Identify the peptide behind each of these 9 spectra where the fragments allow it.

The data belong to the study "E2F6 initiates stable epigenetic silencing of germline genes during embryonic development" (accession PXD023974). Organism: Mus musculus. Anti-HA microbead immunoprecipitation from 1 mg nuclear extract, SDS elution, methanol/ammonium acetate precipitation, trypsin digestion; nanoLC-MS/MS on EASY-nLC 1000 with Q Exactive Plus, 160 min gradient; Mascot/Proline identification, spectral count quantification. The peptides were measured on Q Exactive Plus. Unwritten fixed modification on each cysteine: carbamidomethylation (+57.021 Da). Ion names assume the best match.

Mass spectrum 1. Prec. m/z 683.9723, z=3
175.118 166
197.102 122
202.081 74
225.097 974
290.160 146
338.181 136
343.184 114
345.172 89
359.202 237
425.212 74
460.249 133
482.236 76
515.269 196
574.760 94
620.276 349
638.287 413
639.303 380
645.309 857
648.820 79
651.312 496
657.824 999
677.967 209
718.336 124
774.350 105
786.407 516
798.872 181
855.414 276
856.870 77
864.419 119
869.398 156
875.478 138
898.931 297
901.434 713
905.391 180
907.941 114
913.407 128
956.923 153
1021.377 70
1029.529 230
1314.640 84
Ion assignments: 175.118 = y1, 197.102 = a2, 225.097 = b2, 338.181 = b3, 343.184 = y6++, 345.172 = internal-KDT, 359.202 = y3, 425.212 = b4, 460.249 = y4, 482.236 = b5, 515.269 = y9++, 638.287 = b7-H3PO4, 648.820 = y12-H2O++, 651.312 = p-H3PO4+++, 657.824 = y12++, 677.967 = p-H2O+++, 786.407 = y7, 856.870 = y16++, 864.419 = y17-H3PO4++, 901.434 = y8, 907.941 = y18-H3PO4++, 913.407 = y17++, 956.923 = y18++, 1021.377 = b10, 1029.529 = y9, 1314.640 = y12
Putative peptide: HSLSGSS(ph)PGMKDTPQTPSR, probability 0.75 / HSLSGS(ph)SPGMKDTPQTPSR, probability 0.25
The fragments leave the site open.

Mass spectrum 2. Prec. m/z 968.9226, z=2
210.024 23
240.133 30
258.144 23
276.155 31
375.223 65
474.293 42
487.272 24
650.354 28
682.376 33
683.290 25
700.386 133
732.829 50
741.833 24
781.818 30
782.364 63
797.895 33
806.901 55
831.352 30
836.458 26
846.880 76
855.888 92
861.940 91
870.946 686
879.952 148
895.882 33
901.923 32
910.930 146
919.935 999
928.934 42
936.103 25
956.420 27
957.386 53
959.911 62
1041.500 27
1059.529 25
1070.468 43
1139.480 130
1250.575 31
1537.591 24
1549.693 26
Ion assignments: 258.144 = y2-H2O, 276.155 = y2, 375.223 = y3, 474.293 = y4, 487.272 = b4, 682.376 = y6-H2O, 683.290 = b12-H3PO4++, 700.386 = y6, 732.829 = b13-H3PO4++, 781.818 = b13++, 782.364 = b14-H3PO4++, 831.352 = b14++, 846.880 = b15-H3PO4++, 895.882 = b15++, 919.935 = p-H3PO4++, 957.386 = b8, 959.911 = p-H2O++, 1070.468 = b9, 1139.480 = b10-H3PO4
Putative peptide: SSRRS(ph)SSELS(ph)PEVVEK, probability 0.40 / SSRRSS(ph)SELS(ph)PEVVEK, probability 0.25 / SSRRSSS(ph)ELS(ph)PEVVEK, probability 0.20 / SS(ph)RRSSSELS(ph)PEVVEK, probability 0.10
The fragments leave the site open.

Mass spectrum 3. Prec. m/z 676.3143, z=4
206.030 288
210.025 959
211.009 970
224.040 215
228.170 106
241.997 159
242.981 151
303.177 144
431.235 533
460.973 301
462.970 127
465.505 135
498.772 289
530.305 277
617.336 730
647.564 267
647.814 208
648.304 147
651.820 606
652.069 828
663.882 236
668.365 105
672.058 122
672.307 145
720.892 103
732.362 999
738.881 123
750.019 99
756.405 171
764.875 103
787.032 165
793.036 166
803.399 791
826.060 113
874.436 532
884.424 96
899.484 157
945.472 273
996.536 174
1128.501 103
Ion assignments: 228.170 = b2, 303.177 = y2, 431.235 = y3, 530.305 = y4, 617.336 = y5, 651.820 = p-H3PO4++++, 652.069 = p-H3PO4++++ 13C, 668.365 = b6-H3PO4, 672.058 = p-NH3++++, 672.307 = p-NH3++++ 13C, 732.362 = y6, 738.881 = y14++, 764.875 = b14-H3PO4++, 803.399 = y7, 874.436 = y8, 945.472 = y9, 1128.501 = b10-H3PO4
Putative peptide: KVELS(ph)ESEEDKGSKMAAADSVQQR, probability 0.55 / KVELSES(ph)EEDKGSKMAAADSVQQR, probability 0.40
The fragments leave the site open.

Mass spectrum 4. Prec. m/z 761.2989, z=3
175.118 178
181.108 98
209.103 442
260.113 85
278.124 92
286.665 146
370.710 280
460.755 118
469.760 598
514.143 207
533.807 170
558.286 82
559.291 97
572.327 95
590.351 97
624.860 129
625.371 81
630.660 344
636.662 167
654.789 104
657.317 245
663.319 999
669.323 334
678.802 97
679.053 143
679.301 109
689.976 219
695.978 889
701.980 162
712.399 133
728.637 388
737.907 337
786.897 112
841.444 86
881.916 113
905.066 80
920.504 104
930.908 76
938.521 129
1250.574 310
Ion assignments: 175.118 = y1, 181.108 = a2, 209.103 = b2, 278.124 = b3-H3PO4, 286.665 = y5++, 370.710 = y7++, 460.755 = y9-H2O++, 469.760 = y9++, 533.807 = y10++, 572.327 = y5, 590.351 = y11++, 624.860 = y12-H3PO4++, 625.371 = y12-H3PO4++ 13C, 728.637 = p-H3PO4+++, 737.907 = y14-H3PO4++, 786.897 = y14++, 920.504 = y9-H2O, 938.521 = y9
Putative peptide: HAS(ph)S(ph)S(ph)PES(ph)LKPTPAPGSRR, probability 0.99

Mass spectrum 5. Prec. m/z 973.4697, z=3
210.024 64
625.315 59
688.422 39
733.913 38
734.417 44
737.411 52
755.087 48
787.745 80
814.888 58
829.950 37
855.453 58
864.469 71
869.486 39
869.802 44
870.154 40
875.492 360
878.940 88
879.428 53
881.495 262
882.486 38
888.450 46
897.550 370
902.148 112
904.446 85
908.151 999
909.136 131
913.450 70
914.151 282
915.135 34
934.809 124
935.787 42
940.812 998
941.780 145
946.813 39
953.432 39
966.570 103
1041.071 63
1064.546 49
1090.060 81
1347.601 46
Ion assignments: no ion series assigned
Putative peptide: no peptide assigned

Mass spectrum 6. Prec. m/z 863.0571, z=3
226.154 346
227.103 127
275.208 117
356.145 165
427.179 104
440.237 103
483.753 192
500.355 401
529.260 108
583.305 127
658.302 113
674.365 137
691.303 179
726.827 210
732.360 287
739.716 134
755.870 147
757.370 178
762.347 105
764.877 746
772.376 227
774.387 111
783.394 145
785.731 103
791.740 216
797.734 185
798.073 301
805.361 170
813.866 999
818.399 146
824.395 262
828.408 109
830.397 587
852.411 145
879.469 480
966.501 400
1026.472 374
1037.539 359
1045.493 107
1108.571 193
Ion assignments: 226.154 = internal-PK, 227.103 = internal-EP, 275.208 = y2, 356.145 = internal-EPE, 427.179 = internal-PEEA, 440.237 = y7++, 483.753 = y8++, 500.355 = y4, 529.260 = b5, 583.305 = internal-PKEEV, 658.302 = b6, 691.303 = b13-H3PO4++, 726.827 = b14-H3PO4++, 732.360 = y13++, 757.370 = b7, 762.347 = b15-H3PO4++, 828.408 = b8, 830.397 = p-H3PO4+++, 879.469 = y7, 966.501 = y8, 1026.472 = b10-H3PO4, 1037.539 = y9, 1045.493 = y19-H3PO4++, 1108.571 = y10
Putative peptide: SSPKEEVAS(ph)EPEEAASPTT(ph)PKKK, probability 0.85 / SSPKEEVAS(ph)EPEEAASPT(ph)TPKKK, probability 0.10
The fragments leave the site open.

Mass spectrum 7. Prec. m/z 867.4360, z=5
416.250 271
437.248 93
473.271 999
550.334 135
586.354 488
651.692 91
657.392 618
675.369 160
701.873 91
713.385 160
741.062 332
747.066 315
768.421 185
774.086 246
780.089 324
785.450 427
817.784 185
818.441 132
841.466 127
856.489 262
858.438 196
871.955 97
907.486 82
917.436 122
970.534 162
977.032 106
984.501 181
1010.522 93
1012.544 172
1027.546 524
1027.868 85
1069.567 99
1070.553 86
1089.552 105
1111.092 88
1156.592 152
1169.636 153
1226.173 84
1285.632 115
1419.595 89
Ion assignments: 416.250 = y4, 437.248 = b4, 473.271 = y5, 550.334 = b5, 586.354 = y6, 651.692 = b18+++, 657.392 = y7, 675.369 = b19+++, 713.385 = b20+++, 747.066 = b21+++, 768.421 = y8-NH3, 780.089 = b22+++, 785.450 = y8, 817.784 = b23+++, 841.466 = b24+++, 856.489 = y9, 871.955 = b16++, 970.534 = y10, 977.032 = b18++, 1010.522 = y11-NH3, 1012.544 = b19++, 1027.546 = y11, 1069.567 = b20++, 1111.092 = b21-H2O++, 1156.592 = y12, 1169.636 = b22++, 1226.173 = b23++, 1285.632 = y13
Putative peptide: TVVHLLSGKS(ph)PKKSAEPLANTVLAS(ph)ETEEEGNAQALGPTAK, probability 0.35 / TVVHLLS(ph)GKSPKKSAEPLANTVLAS(ph)ETEEEGNAQALGPTAK, probability 0.15 / TVVHLLSGKS(ph)PKKSAEPLANTVLASET(ph)EEEGNAQALGPTAK, probability 0.15 / TVVHLLSGKSPKKS(ph)AEPLANTVLAS(ph)ETEEEGNAQALGPTAK, probability 0.10
The fragments leave the site open.

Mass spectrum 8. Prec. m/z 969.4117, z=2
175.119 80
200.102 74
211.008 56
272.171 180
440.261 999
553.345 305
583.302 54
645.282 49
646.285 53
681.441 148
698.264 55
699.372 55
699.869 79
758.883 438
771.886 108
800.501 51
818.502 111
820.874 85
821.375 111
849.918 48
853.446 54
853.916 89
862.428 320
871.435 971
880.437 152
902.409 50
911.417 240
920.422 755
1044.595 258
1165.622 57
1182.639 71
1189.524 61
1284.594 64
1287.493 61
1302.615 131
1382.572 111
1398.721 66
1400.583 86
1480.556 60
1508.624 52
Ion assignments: 175.119 = y1, 200.102 = b2, 272.171 = y2, 440.261 = y4, 553.345 = y5, 681.441 = y6, 818.502 = y7, 820.874 = y15-H3PO4++, 821.375 = y15-H3PO4++ 13C, 920.422 = p-H3PO4++, 1044.595 = y9, 1287.493 = b12-H3PO4, 1400.583 = b13-H3PO4, 1480.556 = b13-H2O
Putative peptide: AQS(ph)GTDSS(ph)PEHKIPAPR, probability 0.25 / AQSGT(ph)DSS(ph)PEHKIPAPR, probability 0.20 / AQS(ph)GTDS(ph)SPEHKIPAPR, probability 0.15 / AQS(ph)GT(ph)DSSPEHKIPAPR, probability 0.15
The fragments leave the site open.

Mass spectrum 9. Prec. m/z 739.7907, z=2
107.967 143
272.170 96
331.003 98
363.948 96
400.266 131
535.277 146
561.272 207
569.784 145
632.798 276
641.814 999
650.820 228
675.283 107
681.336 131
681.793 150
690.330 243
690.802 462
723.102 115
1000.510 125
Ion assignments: no ion series assigned
Putative peptide: no reliable match